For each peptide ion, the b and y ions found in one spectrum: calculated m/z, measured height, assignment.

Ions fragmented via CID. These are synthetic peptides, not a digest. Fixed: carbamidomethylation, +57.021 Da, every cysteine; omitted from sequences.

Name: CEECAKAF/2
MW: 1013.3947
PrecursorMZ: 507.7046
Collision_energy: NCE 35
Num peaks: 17
166.086 33 y1
237.123 49 y2
290.081 44 b2
298.647 1 y5 2+
363.168 2 y6 2+
365.218 37 y3
389.647 17 b6 2+
419.123 28 b3
425.165 100 b7 2+
436.255 24 y4
579.154 12 b4
596.286 37 y5
650.191 50 b5
725.329 87 y6
778.286 71 b6
849.323 67 b7
854.371 5 y7

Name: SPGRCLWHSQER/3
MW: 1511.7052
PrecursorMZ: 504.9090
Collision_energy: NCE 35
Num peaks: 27
175.119 10 y1
185.092 2 b2
242.114 2 b3
260.130 1 y4 2+
304.162 3 y2
328.659 32 y5 2+
336.168 6 b6 2+
398.215 3 b4
421.699 8 y6 2+
429.208 25 b7 2+
432.220 19 y3
497.737 48 b8 2+
519.252 100 y4
541.253 15 b9 2+
558.245 6 b5
558.256 6 y8 2+
605.283 4 b10 2+
636.307 4 y9 2+
656.311 71 y5
664.817 24 y10 2+
669.804 27 b11 2+
671.329 25 b6
713.344 13 y11 2+
842.390 8 y6
857.409 31 b7
955.474 1 y7
994.468 1 b8

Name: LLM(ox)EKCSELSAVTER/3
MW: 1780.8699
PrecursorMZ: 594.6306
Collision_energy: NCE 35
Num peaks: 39
175.119 1 y1
227.175 5 b2
252.642 1 y4 2+
288.161 2 y5 2+
304.162 7 y2
316.178 1 b5 2+
331.677 3 y6 2+
374.211 3 b3
388.219 10 y7 2+
396.193 1 b6 2+
405.209 47 y3
496.256 2 y9 2+
503.253 5 b4
504.230 100 b8 2+
504.278 100 y4
560.772 33 b9 2+
575.315 50 y5
576.272 37 y10 2+
604.289 9 b10 2+
631.348 32 b5
639.807 35 b11 2+
640.319 35 y11 2+
662.347 61 y6
689.341 21 b12 2+
704.840 8 y12 2+
739.865 12 b13 2+
775.431 18 y7
778.358 35 y13 2+
791.379 2 b6
804.386 3 b14 2+
834.900 4 y14 2+
878.411 2 b7
904.473 3 y8
991.505 1 y9
1007.454 11 b8
1120.538 5 b9
1151.536 1 y10
1207.570 1 b10
1278.607 1 b11

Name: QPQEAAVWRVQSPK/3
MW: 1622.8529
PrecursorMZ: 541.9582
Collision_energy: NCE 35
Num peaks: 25
226.119 1 b2
230.132 1 y4 2+
244.166 1 y2
331.198 1 y3
354.177 1 b3
357.716 1 y6 2+
450.756 7 y7 2+
459.256 1 y4
500.290 8 y8 2+
535.809 100 y9 2+
558.325 1 y5
571.327 12 y10 2+
625.294 1 b6
635.849 6 y11 2+
647.339 1 b11 2+
690.855 2 b12 2+
699.878 6 y12 2+
714.426 1 y6
724.362 1 b7
739.381 1 b13 2+
748.404 1 y13 2+
900.505 1 y7
910.442 1 b8
999.573 1 y8
1066.543 1 b9

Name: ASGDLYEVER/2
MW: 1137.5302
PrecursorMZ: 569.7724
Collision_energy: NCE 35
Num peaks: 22
159.076 1 b2
175.119 3 y1
216.098 1 b3
304.162 15 y2
331.125 13 b4
348.172 1 y5 2+
403.230 20 y3
404.714 5 y6 2+
444.209 33 b5
462.227 1 y7 2+
490.738 8 y8 2+
532.273 51 y4
534.254 14 y9 2+
607.272 18 b6
695.336 100 y5
736.315 8 b7
808.420 27 y6
835.383 9 b8
923.447 8 y7
964.426 6 b9
980.468 34 y8
1067.500 2 y9

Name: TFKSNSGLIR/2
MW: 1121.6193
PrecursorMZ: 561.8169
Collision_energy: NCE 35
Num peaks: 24
175.119 4 y1
249.123 4 b2
273.174 1 y5 2+
288.203 3 y2
330.195 1 y6 2+
333.166 1 b6 2+
361.677 1 b7 2+
377.218 4 b3
401.287 2 y3
418.219 1 b8 2+
437.759 100 y8 2+
458.309 5 y4
464.250 8 b4
511.293 21 y9 2+
545.341 16 y5
578.293 2 b5
659.383 19 y6
665.325 10 b6
722.347 1 b7
746.416 84 y7
835.431 2 b8
874.510 28 y8
948.515 5 b9
1021.579 1 y9

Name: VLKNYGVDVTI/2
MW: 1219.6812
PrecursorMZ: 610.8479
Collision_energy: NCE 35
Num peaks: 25
213.160 6 b2
233.150 41 y2
332.218 4 y3
338.195 1 b6 2+
341.255 2 b3
387.729 1 b7 2+
445.243 4 b8 2+
447.245 27 y4
455.298 6 b4
494.777 10 b9 2+
504.772 2 y9 2+
545.301 35 b10 2+
546.313 19 y5
561.314 4 y10 2+
603.335 1 y6
618.361 12 b5
675.382 8 b6
766.398 6 y7
774.451 100 b7
880.441 10 y8
889.478 21 b8
988.546 67 b9
1008.536 37 y9
1089.594 7 b10
1121.620 2 y10

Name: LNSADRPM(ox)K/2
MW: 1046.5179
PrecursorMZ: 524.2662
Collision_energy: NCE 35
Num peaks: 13
228.134 22 b2
315.166 10 b3
386.203 4 b4
391.201 17 y3
410.703 51 y7 2+
451.213 21 b8 2+
467.724 84 y8 2+
501.230 100 b5
547.302 74 y4
657.331 23 b6
733.366 26 y6
820.398 61 y7
901.420 12 b8

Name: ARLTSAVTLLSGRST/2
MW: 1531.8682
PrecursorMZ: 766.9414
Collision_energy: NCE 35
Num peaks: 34
228.146 3 b2
341.230 4 b3
350.211 1 b7 2+
363.199 1 y3
367.214 1 y7 2+
400.735 1 b8 2+
420.220 6 y4
442.277 2 b4
457.277 1 b9 2+
467.272 1 y9 2+
507.252 14 y5
529.309 4 b5
546.306 1 y11 2+
557.335 1 b11 2+
600.346 8 b6
620.336 17 y6
653.372 3 y13 2+
663.896 100 b13 2+
699.415 20 b7
731.423 10 y14 2+
733.420 15 y7
800.462 13 b8
834.468 30 y8
913.547 28 b9
933.536 21 y9
1004.573 21 y10
1026.631 35 b10
1091.605 20 y11
1113.663 12 b11
1170.684 8 b12
1192.653 19 y12
1305.737 36 y13
1326.785 1 b13
1413.817 1 b14